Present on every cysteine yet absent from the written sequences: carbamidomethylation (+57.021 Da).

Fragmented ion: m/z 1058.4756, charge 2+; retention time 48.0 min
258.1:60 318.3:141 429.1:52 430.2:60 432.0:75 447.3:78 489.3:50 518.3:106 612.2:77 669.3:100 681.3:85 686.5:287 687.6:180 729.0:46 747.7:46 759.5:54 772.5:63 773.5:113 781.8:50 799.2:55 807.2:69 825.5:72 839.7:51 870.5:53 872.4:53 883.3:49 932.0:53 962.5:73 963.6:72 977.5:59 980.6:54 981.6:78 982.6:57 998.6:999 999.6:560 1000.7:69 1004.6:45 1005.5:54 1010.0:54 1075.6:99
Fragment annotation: 318.3 = y3; 430.2 = y4-NH3; 447.3 = y4; 489.3 = b5; 518.3 = y5; 669.3 = y7-NH3; 686.5 = y7; 773.5 = y8; 962.5 = b11; 980.6 = y11-H2O; 998.6 = y11; 999.6 = y11 isotope
Best match: [Carbamyl]-AGEMGGGSGNTGVPGASPAAEGNK, very low, 25%

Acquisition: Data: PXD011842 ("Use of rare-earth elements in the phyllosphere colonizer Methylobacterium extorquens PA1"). The sample was taken from Methylorubrum extorquens PA1. Sample conditions: strain: PA1; material: bacterial cells; setting: in planta (Arabidopsis thaliana phyllosphere). The proteins were cleaved with trypsin. Fragmentation: HCD; instrument: Orbitrap Fusion. Fragment m/z values are accurate only to about 0.5.